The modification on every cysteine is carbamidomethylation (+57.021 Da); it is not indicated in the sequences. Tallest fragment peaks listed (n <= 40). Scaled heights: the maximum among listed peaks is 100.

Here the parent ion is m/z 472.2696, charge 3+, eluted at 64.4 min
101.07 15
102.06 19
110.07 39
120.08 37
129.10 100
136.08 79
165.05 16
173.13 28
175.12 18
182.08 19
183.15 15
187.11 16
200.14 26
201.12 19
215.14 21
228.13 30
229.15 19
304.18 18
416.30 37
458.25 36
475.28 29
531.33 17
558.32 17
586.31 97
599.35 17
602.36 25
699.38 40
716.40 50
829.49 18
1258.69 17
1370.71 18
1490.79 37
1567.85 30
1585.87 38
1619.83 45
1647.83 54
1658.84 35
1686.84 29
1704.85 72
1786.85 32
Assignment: RFPGQLNADLRK (high)
Matched intensity: 40%
Bonds covered: 9 of 11
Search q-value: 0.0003
Neutral mass: 1413.787 Da
Fragment matches:
m/z 101.07: immonium Q
m/z 120.08: immonium F
m/z 129.10: y1-H2O
m/z 200.14: y3-NH3^2
m/z 201.12: b3^2
m/z 304.18: b2
m/z 416.30: y3
m/z 458.25: b4
m/z 531.33: y4
m/z 558.32: a5
m/z 586.31: b5
m/z 602.36: y5
m/z 716.40: y6
m/z 829.49: y7
m/z 1258.69: y11

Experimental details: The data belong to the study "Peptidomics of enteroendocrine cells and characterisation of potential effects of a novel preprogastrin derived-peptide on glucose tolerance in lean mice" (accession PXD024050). In terms of species, the sample is from Mus musculus. No digest: the peptides were measured without adding a protease. Note that the instrument was Q Exactive.